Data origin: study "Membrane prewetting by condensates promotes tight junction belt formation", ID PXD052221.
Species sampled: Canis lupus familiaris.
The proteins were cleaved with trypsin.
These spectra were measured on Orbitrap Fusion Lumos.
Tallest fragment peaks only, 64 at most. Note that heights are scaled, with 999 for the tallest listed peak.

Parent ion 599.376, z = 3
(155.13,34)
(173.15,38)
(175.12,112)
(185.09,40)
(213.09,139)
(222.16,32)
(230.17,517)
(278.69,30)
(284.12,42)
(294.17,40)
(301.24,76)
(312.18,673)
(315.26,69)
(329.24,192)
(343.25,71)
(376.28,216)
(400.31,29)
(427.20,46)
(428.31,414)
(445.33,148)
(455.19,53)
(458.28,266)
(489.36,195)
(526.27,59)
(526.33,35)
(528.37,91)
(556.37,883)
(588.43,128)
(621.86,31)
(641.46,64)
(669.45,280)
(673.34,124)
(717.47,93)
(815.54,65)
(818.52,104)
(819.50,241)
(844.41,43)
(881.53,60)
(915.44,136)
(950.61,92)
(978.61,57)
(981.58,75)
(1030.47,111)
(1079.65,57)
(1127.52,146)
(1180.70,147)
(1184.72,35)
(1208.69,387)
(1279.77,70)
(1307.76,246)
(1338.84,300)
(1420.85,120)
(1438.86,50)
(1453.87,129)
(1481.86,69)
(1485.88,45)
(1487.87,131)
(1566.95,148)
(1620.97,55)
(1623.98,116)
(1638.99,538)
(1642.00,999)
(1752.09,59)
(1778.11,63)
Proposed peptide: [TMT6plex]-IDK[TMT6plex]YTEVLK[TMT6plex] (very strong, 99%)
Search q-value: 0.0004; From protein: Large ribosomal subunit protein uL13 (RPL13A, Q9XSU0); Protein positions: 189-197; Taxon: Canis lupus; Measured neutral mass: 1795.106 Da; Residues the ladder does not order: none
Peaks accounted for: 230.17 [whole tag], 315.26 [a1], 343.25 [b1], 376.28 [y1], 458.28 [b2], 489.36 [y2], 588.43 [y3], 717.47 [y4], 815.54 [b3], 818.52 [y5], 950.61 [a4], 978.61 [b4], 981.58 [y6], 1079.65 [b5], 1180.70 [a6], 1208.69 [b6], 1279.77 [a7], 1307.76 [b7], 1338.84 [y7], 1420.85 [b8], 1453.87 [y8]